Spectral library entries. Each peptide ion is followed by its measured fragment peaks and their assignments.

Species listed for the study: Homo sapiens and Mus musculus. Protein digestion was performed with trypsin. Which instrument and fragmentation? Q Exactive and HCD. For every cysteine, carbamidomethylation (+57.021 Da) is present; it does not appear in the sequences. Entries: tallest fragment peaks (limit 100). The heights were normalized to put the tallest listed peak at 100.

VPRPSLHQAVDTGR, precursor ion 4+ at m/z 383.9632
* 110.072   100 "Imm-H"
* 120.081   87
* 129.102   91
* 136.076   69
* 175.119   61 "y1"
* 175.133   14
* 185.102   14
* 197.128   22 "b2"
* 232.141   17 "y2"
* 249.160   20
* 262.152   15
* 330.701   28
* 333.188   50 "y3"
* 377.174   16
* 408.725   43
* 425.210   20
* 436.235   65
* 437.757   19
* 444.246   31
* 448.214   75 "y4"
* 458.261   62 "b8^2+"
* 467.909   17
* 472.915   29
* 478.589   25 "y13^3+"
* 478.926   30 "y13^3+ iso1"
* 502.307   18
* 618.320   54 "y6"
* 688.387   22 "internal PRPSLH"
* 1337.860   22
Posterior probability: 0.99

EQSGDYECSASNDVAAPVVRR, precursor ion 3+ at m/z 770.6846
* 175.118   10 "y1"
* 212.103   8
* 240.097   46 "b2-H2O"
* 258.109   9 "b2"
* 260.087   22 "internal SGD"
* 313.707   10 "y5^2+"
* 327.130   9 "b3-H2O"
* 366.138   5
* 384.149   5 "b4-H2O"
* 434.279   9 "y8^2+"
* 499.177   24 "b5-H2O"
* 552.192   6
* 564.264   10
* 592.329   8 "y11^2+"
* 627.852   17 "y12^2+"
* 671.364   28 "y13^2+"
* 734.159   17
* 742.865   7 "y14-NH3^2+"
* 751.378   75 "y14^2+"
* 759.355   6
* 806.898   7 "y15-H2O^2+"
* 815.902   60 "y15^2+"
* 821.410   7
* 867.555   9 "y8"
* 897.430   64 "y16^2+"
* 954.946   26 "y17^2+"
* 983.453   33 "y18^2+"
* 983.961   46 "y18^2+ iso1"
* 1018.464   6 "y19-NH3^2+"
* 1026.976   100 "y19^2+"
Posterior probability: 0.99

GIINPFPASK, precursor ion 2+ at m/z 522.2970
* 74.061   6
* 75.056   1
* 84.045   9
* 84.081   7 "Imm-K-NH3"
* 86.097   100 "Imm-L/I"
* 87.056   2 "Imm-N"
* 88.040   1
* 101.071   2
* 102.055   5
* 104.053   2
* 110.072   7
* 120.081   14 "Imm-F"
* 128.107   1
* 129.066   2
* 129.102   20 "y1-H2O"
* 130.086   5 "y1-NH3"
* 133.042   1
* 136.076   22
* 143.118   48 "a2"
* 147.113   10 "y1"
* 154.049   1
* 155.082   2
* 157.133   1
* 159.092   2
* 167.056   1
* 169.097   1 "internal PA"
* 169.134   2
* 171.113   18 "b2"
* 173.128   5
* 175.119   10
* 183.113   2
* 183.149   1
* 189.087   9
* 197.128   2
* 199.180   2
* 200.140   4 "internal IN-CO"
* 201.124   4
* 211.106   2
* 215.138   2
* 217.081   10
* 227.138   5
* 228.134   11 "internal IN"
* 240.133   1
* 244.164   2
* 249.158   2
* 258.145   2
* 276.155   2
* 284.197   2 "b3"
* 299.138   6
* 301.058   1
* 338.180   1
* 341.220   2 "internal IIN"
* 353.220   1
* 363.680   1
* 402.236   14 "y4"
* 488.309   2
* 513.286   1 "prec-H2O^2+"
* 514.252   1
* 549.301   2 "y5"
* 602.355   2
* 646.356   18 "y6"
* 701.412   5
* 715.433   2
* 718.366   5
* 760.392   6 "y7"
* 787.437   2
* 817.431   2
* 828.510   5
* 873.466   19
* 881.429   2
Posterior probability: 0.99

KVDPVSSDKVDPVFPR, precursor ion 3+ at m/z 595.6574
* 129.093   5
* 129.102   75
* 136.076   5
* 175.119   7 "y1"
* 187.144   28
* 197.128   5 "internal PV"
* 199.107   4
* 272.171   6 "y2"
* 308.184   14 "y5^2+"
* 312.157   4 "internal VDP"
* 343.197   16 "b3"
* 355.072   5
* 357.066   4
* 419.239   7 "y3"
* 486.217   4 "internal PVSSD"
* 539.769   4
* 577.293   14 "b11-NH3^2+"
* 585.803   14 "b11^2+"
* 590.312   5
* 615.361   100 "y5"
* 623.825   6 "y11^2+"
* 721.888   32 "y13^2+"
* 730.389   20 "y6"
* 779.398   7 "y14^2+"
* 779.900   14
* 810.408   5
* 828.407   31 "b8"
* 828.935   7 "y15^2+"
* 829.435   16
* 943.428   5
* 956.502   5 "b9"
* 975.496   19
Posterior probability: 0.99

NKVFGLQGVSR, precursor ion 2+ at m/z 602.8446
* 84.045   8 "Imm-Q-NH3"
* 84.081   24 "Imm-K-NH3"
* 86.097   31 "Imm-L/I"
* 87.056   6 "a1"
* 101.071   7 "Imm-Q"
* 102.055   7
* 110.071   6
* 120.081   7 "Imm-F"
* 129.102   65
* 136.076   8
* 175.119   17 "y1"
* 184.108   8
* 201.086   7
* 209.092   24
* 225.134   5 "b2-H2O"
* 226.118   26 "b2-NH3"
* 243.146   39 "b2"
* 324.204   9 "b3-H2O"
* 342.213   32 "b3"
* 478.154   6
* 546.307   6 "b5"
* 627.381   23
* 659.385   6 "b6"
* 716.407   31 "y7"
* 856.447   6
* 863.472   100 "y8"
* 962.544   60 "y9"
Posterior probability: 0.99